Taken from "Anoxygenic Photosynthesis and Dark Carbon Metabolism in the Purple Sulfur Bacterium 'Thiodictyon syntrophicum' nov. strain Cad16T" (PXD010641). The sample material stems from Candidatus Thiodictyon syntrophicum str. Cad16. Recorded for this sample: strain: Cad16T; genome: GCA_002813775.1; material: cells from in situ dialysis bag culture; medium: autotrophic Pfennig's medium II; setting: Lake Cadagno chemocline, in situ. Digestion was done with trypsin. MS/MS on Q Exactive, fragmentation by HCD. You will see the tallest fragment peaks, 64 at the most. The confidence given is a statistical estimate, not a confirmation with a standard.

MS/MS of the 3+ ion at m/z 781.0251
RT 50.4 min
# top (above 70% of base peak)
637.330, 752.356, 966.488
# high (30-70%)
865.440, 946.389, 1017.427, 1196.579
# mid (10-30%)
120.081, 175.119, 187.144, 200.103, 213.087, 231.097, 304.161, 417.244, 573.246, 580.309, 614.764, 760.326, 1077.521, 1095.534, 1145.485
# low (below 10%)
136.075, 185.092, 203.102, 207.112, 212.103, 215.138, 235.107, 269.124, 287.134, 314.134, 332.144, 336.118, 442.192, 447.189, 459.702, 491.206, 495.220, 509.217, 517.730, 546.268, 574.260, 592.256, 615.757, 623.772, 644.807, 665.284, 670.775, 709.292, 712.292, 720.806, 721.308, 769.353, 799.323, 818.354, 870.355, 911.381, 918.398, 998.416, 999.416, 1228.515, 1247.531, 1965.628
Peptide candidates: {"FSTTHGEGEAQTETLDGYIER": 0.99}
Monoisotopic mass: 2340.0506 Da | Precursor mass error: +1.2 ppm | Matched intensity: 90% | Backbone bonds with an ion: 15 of 20 | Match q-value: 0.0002 | Source protein: Chaperone protein HtpG (htpG, A0A2K8U5H4) | Species: Candidatus Thiodictyon | Order not shown by the fragments: F1-S2, T3-H5, G6-E7, G8-E9
Peak identities:
120.081  immonium F
136.075  immonium Y
175.119  y1
185.092  int. TT-18
187.144  int. TL-28
200.103  int. AQ
203.102  int. TT
207.112  a2
213.087  int. TE-18
215.138  int. TL
231.097  int. TE
235.107  b2
287.134  y2-17
304.161  y2
314.134  int. TET-18
332.144  int. TET
336.118  int. DGY
417.244  y3
509.217  b10^2
546.268  a5
573.246  b11^2
574.260  b5
580.309  y4
614.764  b12-18^2
623.772  b12^2
637.330  y5
752.356  y6
760.326  b7
865.440  y7
918.398  a9
946.389  b9
966.488  y8
999.416  b10-18
1017.427  b10
1077.521  y9-18
1095.534  y9
1145.485  b11
1196.579  y10
1228.515  b12-18